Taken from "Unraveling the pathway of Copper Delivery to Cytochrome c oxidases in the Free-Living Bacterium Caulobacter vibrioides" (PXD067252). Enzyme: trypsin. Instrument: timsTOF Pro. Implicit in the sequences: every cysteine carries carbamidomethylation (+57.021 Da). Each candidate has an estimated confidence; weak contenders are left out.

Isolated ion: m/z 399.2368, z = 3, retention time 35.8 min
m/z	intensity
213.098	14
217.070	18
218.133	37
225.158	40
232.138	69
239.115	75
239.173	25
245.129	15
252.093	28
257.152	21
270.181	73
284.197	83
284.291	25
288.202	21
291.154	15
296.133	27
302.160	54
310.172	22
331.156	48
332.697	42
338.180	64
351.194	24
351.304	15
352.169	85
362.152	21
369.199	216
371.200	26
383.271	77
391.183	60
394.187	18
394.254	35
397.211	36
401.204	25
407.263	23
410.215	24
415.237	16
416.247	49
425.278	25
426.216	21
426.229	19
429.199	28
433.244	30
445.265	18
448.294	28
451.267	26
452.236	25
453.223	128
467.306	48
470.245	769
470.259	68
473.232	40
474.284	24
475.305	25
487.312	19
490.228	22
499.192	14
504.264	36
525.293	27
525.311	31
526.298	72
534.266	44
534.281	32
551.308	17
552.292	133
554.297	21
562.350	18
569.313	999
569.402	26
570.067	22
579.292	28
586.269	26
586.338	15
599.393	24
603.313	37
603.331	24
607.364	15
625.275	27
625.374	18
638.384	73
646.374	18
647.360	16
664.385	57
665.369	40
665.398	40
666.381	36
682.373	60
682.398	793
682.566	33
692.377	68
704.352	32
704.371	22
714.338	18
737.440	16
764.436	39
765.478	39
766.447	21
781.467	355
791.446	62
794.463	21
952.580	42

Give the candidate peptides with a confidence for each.
MIGLVIVTHGR, confident

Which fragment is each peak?
y2	232.138
y3	369.199
y4	470.245
y5	569.313
y6	682.398
y7	781.467
b2	245.129
b4	415.237
y3-NH3	352.169
y4-H2O	452.236
y4-NH3	453.223
y5-H2O	551.308
y5-NH3	552.292
y6-H2O	664.385
y6-NH3	665.369
y6-H2O++	332.697
y7-NH3	764.436
internal TH	239.115
internal GLV	270.181
internal IGL	284.197
internal THG	296.133
internal VTH	338.180
internal IVTH	451.267

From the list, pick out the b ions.
b2 and b4.

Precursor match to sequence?
Compared with the calculated m/z (399.2375), the error amounts to -1.8 ppm.